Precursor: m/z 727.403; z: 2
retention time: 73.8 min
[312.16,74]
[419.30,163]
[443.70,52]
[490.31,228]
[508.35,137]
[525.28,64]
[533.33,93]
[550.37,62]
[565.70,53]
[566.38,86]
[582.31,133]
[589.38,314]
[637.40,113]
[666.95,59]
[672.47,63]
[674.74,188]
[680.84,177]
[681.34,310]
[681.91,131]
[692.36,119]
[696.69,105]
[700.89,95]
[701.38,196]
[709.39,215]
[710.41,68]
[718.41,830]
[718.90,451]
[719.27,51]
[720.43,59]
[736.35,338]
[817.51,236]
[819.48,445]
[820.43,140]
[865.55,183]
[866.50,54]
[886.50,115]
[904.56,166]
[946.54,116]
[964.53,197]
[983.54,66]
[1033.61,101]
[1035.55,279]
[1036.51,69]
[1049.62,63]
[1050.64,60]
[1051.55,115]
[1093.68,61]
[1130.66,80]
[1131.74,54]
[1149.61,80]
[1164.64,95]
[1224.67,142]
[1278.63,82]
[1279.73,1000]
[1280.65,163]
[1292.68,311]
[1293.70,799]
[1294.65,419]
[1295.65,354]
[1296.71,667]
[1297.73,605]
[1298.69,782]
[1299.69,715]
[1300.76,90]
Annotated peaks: 1279.73 [b9]; 736.35 [y6]; 589.38 [b3]; 1035.55 [y9]; 817.51 [b5]; 490.31 [b2]; 964.53 [y8]; 701.38 [b4-NH3]; 865.55 [y7]; 904.56 [b6]; 419.30 [b1]; 1280.65 [b9 M+1]; 946.54 [y8-H2O]; 1051.55 [b7]; 886.50 [b6-H2O]; 637.40 [y5]; 1033.61 [b7-H2O]; 1164.64 [b8]; 533.33 [y4-NH3]; 1036.51 [y9 M+1]; 550.37 [y4]; 866.50 [y7 M+1]
Candidate: [TMTpro]-NAVEVSFLDR - very strong, 99%
PTMs: a TMTpro tag on the N-terminus | Formula: C58[13C]7H105N15[15N]2O20 | Bonds covered: 9 of 9 | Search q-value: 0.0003 | From protein: Adenosine deaminase (KY5_5817, A0A291QHB6) | Location: 325-334 | Taxon: Streptomyces formicae

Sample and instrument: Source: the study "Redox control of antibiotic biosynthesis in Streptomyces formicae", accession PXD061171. The biological source of the sample is Streptomyces formicae. Recorded for this sample: material: whole-cell biomass; medium: SFM agar; time: 5 days growth. The digestion used trypsin. Recorded with CID fragmentation (instrument: Orbitrap Eclipse). Fragment masses are of low resolution, good to about 0.5 m/z.